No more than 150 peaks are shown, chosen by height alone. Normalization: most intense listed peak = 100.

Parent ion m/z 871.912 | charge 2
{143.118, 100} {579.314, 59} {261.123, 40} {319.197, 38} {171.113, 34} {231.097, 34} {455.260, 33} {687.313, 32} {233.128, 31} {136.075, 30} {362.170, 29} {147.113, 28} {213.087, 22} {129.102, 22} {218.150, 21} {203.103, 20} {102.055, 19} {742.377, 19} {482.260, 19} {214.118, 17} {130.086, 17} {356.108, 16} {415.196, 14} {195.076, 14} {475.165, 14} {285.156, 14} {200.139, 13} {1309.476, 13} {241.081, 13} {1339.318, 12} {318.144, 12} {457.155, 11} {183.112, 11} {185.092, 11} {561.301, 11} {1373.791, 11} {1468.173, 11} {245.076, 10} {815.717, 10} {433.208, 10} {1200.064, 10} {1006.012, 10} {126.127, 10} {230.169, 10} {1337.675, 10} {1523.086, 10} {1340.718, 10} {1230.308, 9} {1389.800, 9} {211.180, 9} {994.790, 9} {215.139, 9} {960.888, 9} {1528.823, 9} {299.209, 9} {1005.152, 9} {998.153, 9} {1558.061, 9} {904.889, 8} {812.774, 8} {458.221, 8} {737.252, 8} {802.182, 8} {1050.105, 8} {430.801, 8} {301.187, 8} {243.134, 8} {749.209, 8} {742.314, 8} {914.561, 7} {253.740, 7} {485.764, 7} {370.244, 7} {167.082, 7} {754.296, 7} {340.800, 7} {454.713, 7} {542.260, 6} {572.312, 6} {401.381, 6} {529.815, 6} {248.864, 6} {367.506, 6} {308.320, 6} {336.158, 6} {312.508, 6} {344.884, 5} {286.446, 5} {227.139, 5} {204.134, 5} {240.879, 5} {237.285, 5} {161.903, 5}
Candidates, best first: {"AVGGLETEEDYPYTAK": 0.99}
Theoretical neutral mass: 1741.8047 Da
Share of listed intensity explained: 42%
Bond coverage: 8 of 15
Organism: Mytilus galloprovincialis
Precursor neutral mass: 1741.809 Da
Identified fragments:
| m/z | ion |
|---|---|
| 147.113 | y1 +K |
| 218.150 | y2 +A |
| 319.197 | y3 +T |
| 482.260 | y4 +Y |
| 579.314 | y5 +P |
| 742.377 | y6 +Y |
| 171.113 | b2 +AV |
| 285.156 | b4 +GG |
| 129.102 | y1-H2O |
| 130.086 | y1-NH3 |
| 301.187 | y3-H2O |
| 561.301 | y5-H2O |
| 143.118 | a2 |
| 200.139 | a3 |
| 214.118 | int(VGG) |
| 318.144 | int(YTA-H2O) |
| 336.158 | int(YTA) |
| 362.170 | int(PYT) |
| 433.208 | int(PYTA) |
| 475.165 | int(TEED) |
| 102.055 | immonium E |
| 136.075 | immonium Y |

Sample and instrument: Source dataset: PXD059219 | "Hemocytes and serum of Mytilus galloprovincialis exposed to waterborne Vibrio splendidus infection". The sample is from Mytilus galloprovincialis. Mediterranean mussels were challenged with waterborne Vibrio splendidus for 24 hours and hemolymph proteomes were compared with unchallenged controls. Hemocytes and serum were analysed separately, each as a TMT 10-plex of 5 control and 5 infected pools, fractionated into 8 high-pH fractions. Sample details: run type: fraction series; material: hemocytes; tmt mix: 5 control and 5 Vibrio splendidus infected pools; fraction: high pH fraction 1. Peptides were generated by digestion with trypsin. Data acquired on LTQ Orbitrap Elite.